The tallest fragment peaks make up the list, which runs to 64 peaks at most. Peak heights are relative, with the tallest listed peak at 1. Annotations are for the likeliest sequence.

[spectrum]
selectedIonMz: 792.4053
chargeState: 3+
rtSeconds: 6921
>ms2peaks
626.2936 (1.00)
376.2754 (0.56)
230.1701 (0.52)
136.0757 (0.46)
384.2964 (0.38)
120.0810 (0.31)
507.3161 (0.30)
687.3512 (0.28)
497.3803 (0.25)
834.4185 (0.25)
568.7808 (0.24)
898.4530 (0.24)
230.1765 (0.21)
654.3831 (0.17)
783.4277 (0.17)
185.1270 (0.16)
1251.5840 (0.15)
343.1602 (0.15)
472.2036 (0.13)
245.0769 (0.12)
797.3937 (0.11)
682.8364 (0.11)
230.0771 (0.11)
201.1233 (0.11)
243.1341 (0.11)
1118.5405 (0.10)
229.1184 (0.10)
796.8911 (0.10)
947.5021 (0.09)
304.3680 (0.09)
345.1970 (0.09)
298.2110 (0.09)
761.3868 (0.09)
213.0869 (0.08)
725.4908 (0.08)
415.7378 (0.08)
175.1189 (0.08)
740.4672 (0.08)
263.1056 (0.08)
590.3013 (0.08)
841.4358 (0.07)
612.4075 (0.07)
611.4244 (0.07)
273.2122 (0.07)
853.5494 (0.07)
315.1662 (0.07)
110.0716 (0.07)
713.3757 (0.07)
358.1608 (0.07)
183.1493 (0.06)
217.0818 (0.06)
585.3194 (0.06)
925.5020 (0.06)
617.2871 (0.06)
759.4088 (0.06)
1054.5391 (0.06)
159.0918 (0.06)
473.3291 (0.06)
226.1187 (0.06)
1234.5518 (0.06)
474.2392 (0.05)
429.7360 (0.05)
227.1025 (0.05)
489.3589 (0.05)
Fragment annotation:
376.28 y1 +K[TMT6plex]
507.32 y2 +M
654.38 y3 +F
783.43 y4 +E
898.45 y5 +D
345.20 b1 +[TMT6plex]-D
429.74 b5²⁺
568.78 b7²⁺ +YD
1251.58 b8 +D
626.29 b8²⁺
682.84 b9²⁺ +L
796.89 b11²⁺ +ID
585.32 b3-NH3
713.38 b4-NH3
841.44 b5-NH3
1118.54 b7-H2O
1234.55 b8-NH3
617.29 b8-H2O²⁺
201.12 DL-CO internal
217.08 DE-CO internal
229.12 DL internal
245.08 DE internal
358.16 IDE internal
120.08 imm. F
136.08 imm. Y
230.17 cleaved tag
797.39 b11²⁺ M+1
Interpretation: [TMT6plex]-DRTQQYDDLIDEFMK[TMT6plex]
Conf.: very high
Modified residues: a TMT 6/10/11-plex tag on the N-terminus and a TMT 6/10/11-plex tag on K15; Elemental formula: C98[13C]8H165N23[15N]2O34S; Explained intensity: 58%; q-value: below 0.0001; Protein match: NAD-dependent malic enzyme, mitochondrial (ME2, P23368); Position in protein: 226-240

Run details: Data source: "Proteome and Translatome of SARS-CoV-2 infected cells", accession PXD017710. Sample species: Homo sapiens. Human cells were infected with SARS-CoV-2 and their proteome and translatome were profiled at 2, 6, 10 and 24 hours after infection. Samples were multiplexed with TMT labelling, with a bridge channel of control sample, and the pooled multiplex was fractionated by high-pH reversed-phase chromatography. The peptides come from proteins digested with trypsin. Precursors were fragmented using HCD; instrument: Q Exactive HF.